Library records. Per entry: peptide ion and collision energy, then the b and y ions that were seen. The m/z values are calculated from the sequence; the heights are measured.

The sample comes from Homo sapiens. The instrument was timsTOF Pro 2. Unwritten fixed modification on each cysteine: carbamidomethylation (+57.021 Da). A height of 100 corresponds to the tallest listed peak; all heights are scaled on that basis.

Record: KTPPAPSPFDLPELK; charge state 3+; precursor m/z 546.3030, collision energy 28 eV
389.24 60 y3
479.77 99 y8 2+
486.29 100 y4
495.29 27 b5
599.38 62 y5
679.38 45 b7
704.38 81 y13 2+
714.40 59 y6
861.47 48 y7
958.52 29 y8
1038.53 17 b10
1045.56 39 y9
1407.75 5 y13

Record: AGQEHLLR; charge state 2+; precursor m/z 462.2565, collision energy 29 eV
288.20 60 y2
386.17 40 b4
401.29 35 y3
523.23 35 b5
538.35 100 y4
636.31 36 b6
667.39 65 y5
795.45 34 y6
852.47 50 y7

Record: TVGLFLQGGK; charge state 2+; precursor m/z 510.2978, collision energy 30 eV
204.13 22 y2
261.16 20 y3
371.23 13 b4
389.21 21 y4
502.30 14 y5
518.30 13 b5
649.37 20 y6
762.45 16 y7
819.47 100 y8
918.54 21 y9

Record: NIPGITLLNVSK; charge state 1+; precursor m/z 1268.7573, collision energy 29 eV
447.26 77 y4
560.34 33 y5
709.42 53 b7
822.51 38 b8
1035.62 20 b10
1041.63 100 y10

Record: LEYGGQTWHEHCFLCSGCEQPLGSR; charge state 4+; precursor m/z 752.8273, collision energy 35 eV
432.26 78 y4
473.72 100 y8 2+
529.31 79 y5
601.27 91 b10 2+
625.77 87 y11 2+
657.37 57 y6
749.35 84 b7
749.81 47 b12 2+
786.41 75 y7
823.35 75 b13 2+
879.89 76 b14 2+
935.43 68 b8
946.44 16 y8
1003.46 13 y9
1031.93 53 b17 2+
1090.49 93 y10
1176.47 43 b19 2+
1240.50 37 b20 2+

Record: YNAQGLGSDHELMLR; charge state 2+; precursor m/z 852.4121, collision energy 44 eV
349.15 76 b3
419.24 100 y3
477.21 66 b4
532.33 92 y4
534.23 89 b5
647.31 35 b6
661.37 50 y5
798.43 41 y6
913.46 77 y7
1000.49 65 y8
1043.45 65 b10
1057.51 40 y9
1170.59 38 y10
1227.61 72 y11
1285.58 51 b12
1355.67 27 y12
1426.71 68 y13
1529.71 7 b14

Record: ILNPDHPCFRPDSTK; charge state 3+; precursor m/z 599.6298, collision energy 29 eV
335.19 34 y3
341.22 33 b3
547.27 26 y5
554.27 43 y9 2+
622.80 51 y10 2+
680.31 36 y11 2+
728.84 31 y12 2+
785.86 100 y13 2+
842.40 59 y14 2+
1010.47 27 y8
1107.53 66 y9

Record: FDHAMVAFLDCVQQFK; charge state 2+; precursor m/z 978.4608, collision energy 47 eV
400.16 55 b3
471.20 100 b4
550.30 26 y4
602.24 83 b5
649.37 25 y5
701.31 40 b6
772.34 23 b7
809.40 52 y6
919.41 30 b8
924.42 27 y7
1032.50 40 b9
1037.51 31 y8
1147.52 30 b10
1184.58 39 y9
1255.61 14 y10
1354.68 28 y11